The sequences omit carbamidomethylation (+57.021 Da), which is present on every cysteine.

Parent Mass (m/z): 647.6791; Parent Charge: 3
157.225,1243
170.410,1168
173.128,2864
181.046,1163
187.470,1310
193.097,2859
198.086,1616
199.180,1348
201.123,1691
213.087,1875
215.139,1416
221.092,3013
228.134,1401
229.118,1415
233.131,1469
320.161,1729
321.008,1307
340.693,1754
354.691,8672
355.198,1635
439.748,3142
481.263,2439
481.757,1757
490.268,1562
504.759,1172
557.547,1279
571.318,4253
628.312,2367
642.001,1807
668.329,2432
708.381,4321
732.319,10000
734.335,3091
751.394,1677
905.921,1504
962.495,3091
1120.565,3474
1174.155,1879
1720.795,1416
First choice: RTLAEHIGTPDIASGFQK, good
PTMs: none; Chemical formula: C85H137N25O27; Calculated mass: 1940.0116 Da; Intensity explained: 39%; Source protein: Isocitrate dehydrogenase [NADP] (icd, O67480); Residues: 387-404; Organism: Aquifex aeolicus; Residues the ladder does not order: R1-E5, P10-K18
Fragment assignments:
157.225,1243 = unassigned
170.410,1168 = unassigned
173.128,2864 = unassigned
181.046,1163 = unassigned
187.470,1310 = unassigned
193.097,2859 = unassigned
198.086,1616 = unassigned
199.180,1348 = unassigned
201.123,1691 = unassigned
213.087,1875 = unassigned
215.139,1416 = unassigned
221.092,3013 = unassigned
228.134,1401 = unassigned
229.118,1415 = unassigned
233.131,1469 = unassigned
320.161,1729 = unassigned
321.008,1307 = unassigned
340.693,1754 = unassigned
354.691,8672 = b6^2
355.198,1635 = unassigned
439.748,3142 = b8^2
481.263,2439 = b9-H2O^2
481.757,1757 = y9^2
490.268,1562 = b9^2
504.759,1172 = unassigned
557.547,1279 = unassigned
571.318,4253 = b5
628.312,2367 = unassigned
642.001,1807 = precursor-NH3^3
668.329,2432 = unassigned
708.381,4321 = b6
732.319,10000 = unassigned
734.335,3091 = unassigned
751.394,1677 = b15-H2O^2
905.921,1504 = unassigned
962.495,3091 = y9
1120.565,3474 = y11
1174.155,1879 = unassigned
1720.795,1416 = unassigned

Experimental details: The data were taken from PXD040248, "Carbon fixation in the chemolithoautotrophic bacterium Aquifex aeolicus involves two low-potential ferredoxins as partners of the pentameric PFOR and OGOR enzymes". The material is from Aquifex aeolicus. Protease used: trypsin. MS2 spectra: HCD, acquired on Q Exactive.